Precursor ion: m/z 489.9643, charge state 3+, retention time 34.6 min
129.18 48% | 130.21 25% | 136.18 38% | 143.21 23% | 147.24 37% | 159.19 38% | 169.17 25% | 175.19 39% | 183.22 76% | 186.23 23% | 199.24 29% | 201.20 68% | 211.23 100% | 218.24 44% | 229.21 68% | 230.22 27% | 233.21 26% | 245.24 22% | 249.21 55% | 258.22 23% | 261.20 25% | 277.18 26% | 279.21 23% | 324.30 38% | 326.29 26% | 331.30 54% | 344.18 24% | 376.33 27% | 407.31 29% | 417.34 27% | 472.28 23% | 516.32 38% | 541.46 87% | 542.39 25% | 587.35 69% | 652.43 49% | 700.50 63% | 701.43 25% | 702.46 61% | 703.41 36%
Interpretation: KELTDIVQPIIAK - 0.99
Theoretical neutral mass: 1466.8708 Da | Explained intensity: 32% | Bond coverage: 9 of 12 | From protein: Endoplasmic reticulum chaperone BIP (Hsc70-3, A0A7M6URI6) | Protein positions: 623-635 | Observed mass: 1466.871 Da | Order taken from the database: K1-E2, V7-Q8, P9-I10
Ion assignments:
129.18 48% y1-H2O | 130.21 25% unknown | 136.18 38% unknown | 143.21 23% unknown | 147.24 37% y1 | 159.19 38% unknown | 169.17 25% unknown | 175.19 39% unknown | 183.22 76% unknown | 186.23 23% b3++ | 199.24 29% unknown | 201.20 68% unknown | 211.23 100% unknown | 218.24 44% y2 | 229.21 68% unknown | 230.22 27% unknown | 233.21 26% unknown | 245.24 22% unknown | 249.21 55% unknown | 258.22 23% b2 | 261.20 25% unknown | 277.18 26% unknown | 279.21 23% unknown | 324.30 38% unknown | 326.29 26% unknown | 331.30 54% y3 | 344.18 24% unknown | 376.33 27% unknown | 407.31 29% unknown | 417.34 27% unknown | 472.28 23% b4 | 516.32 38% unknown | 541.46 87% y5 | 542.39 25% y5 isotope | 587.35 69% b5 | 652.43 49% unknown | 700.50 63% b6 | 701.43 25% b6 isotope | 702.46 61% unknown | 703.41 36% unknown

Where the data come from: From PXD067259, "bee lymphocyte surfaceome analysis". Species sampled: Apis mellifera. Sample details: material: hemocytes; extract: cell-surface tryptic shaving peptides. Proteolytic enzyme: trypsin. Which instrument and fragmentation? Orbitrap Exploris 240 and HCD. Fragment tolerance: 0.5 m/z.